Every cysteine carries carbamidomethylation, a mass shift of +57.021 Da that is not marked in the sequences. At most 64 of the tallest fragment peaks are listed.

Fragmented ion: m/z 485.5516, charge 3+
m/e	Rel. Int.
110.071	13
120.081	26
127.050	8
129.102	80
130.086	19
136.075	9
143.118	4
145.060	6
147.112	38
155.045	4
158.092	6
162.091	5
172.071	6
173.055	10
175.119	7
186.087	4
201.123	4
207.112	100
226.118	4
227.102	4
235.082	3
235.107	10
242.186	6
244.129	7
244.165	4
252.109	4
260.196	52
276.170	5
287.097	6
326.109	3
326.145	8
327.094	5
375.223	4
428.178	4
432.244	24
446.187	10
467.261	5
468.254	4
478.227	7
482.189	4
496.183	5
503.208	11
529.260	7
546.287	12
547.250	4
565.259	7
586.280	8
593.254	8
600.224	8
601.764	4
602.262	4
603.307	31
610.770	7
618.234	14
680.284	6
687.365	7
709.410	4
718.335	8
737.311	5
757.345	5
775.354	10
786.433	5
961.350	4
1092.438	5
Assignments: 120.081 -> F immonium, 129.102 -> y1-H2O, 130.086 -> y1-NH3, 145.060 -> internal DG-CO, 147.112 -> y1, 172.071 -> internal GN, 173.055 -> internal DG, 207.112 -> a2, 235.107 -> b2, 242.186 -> y2-H2O, 244.129 -> internal KD, 260.196 -> y2, 276.170 -> internal FK, 287.097 -> internal DGN, 375.223 -> y3, 432.244 -> y4, 446.187 -> internal KDSD, 478.227 -> b4, 529.260 -> y5-NH3, 546.287 -> y5, 547.250 -> b5-H2O, 565.259 -> b5, 586.280 -> y6-NH3, 601.764 -> y12-H2O 2+, 602.262 -> y12-NH3 2+, 603.307 -> y6, 610.770 -> y12 2+, 680.284 -> b6, 718.335 -> y7, 737.311 -> b7, 757.345 -> y8-H2O, 775.354 -> y8, 1092.438 -> y11
Sequence: SFKDSDGDGNGDLK
P(correct): 99%
Theoretical neutral mass: 1453.6321 Da
Error: +0.6 ppm
Bond coverage: 12 of 13
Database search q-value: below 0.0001
Protein: Neutral and basic amino acid transport protein rBAT-like (LOC116304662, A0A6P8ITS1)
Position in protein: 94-107
Precursor neutral mass: 1453.633 Da
Stretches of unproven order: S1-F2

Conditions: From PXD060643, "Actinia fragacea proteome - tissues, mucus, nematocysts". The specimen is from Actinia fragacea. Experimental condition: material: nematocysts; extract: SDT buffer protein extract, trypsin digest. Enzyme used for proteolysis: trypsin. The measurements were made on Q Exactive HF.